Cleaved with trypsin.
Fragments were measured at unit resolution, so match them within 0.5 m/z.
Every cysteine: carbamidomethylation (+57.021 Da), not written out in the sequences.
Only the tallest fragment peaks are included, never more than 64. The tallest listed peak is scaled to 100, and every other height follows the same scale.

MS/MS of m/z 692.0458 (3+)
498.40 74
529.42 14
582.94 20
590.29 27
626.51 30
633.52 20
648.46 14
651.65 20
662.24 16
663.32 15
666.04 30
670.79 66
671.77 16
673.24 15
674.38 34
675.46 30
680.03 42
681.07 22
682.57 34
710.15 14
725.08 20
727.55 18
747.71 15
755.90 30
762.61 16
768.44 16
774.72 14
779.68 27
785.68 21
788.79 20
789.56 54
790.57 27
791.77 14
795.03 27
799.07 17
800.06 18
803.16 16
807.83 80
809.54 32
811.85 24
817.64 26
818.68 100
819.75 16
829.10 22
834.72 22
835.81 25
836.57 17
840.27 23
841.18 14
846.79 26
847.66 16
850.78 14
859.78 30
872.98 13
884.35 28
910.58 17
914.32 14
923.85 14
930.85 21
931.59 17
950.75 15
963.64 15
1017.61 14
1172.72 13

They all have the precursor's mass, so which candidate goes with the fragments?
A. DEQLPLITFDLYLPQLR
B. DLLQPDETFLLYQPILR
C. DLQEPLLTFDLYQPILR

It is C, DLQEPLLTFDLYQPILR. b and y ions matched to peaks: 9 for A, 8 for B and 12 for C.

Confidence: 99%
Peak identities:
| m/z | ion |
|---|---|
| 498.40 | y4 |
| 529.42 | b9++ |
| 582.94 | y9++ |
| 626.51 | y5 |
| 633.52 | y10++ |
| 725.08 | b12++ |
| 789.56 | y6 |
| 790.57 | y6 iso1 |
| 795.03 | y13++ |
| 809.54 | b7 |
| 859.78 | y14++ |
| 910.58 | b8 |
| 923.85 | y15++ |
| 950.75 | b16++ |
| 1017.61 | y8 |
| 1172.72 | b10 |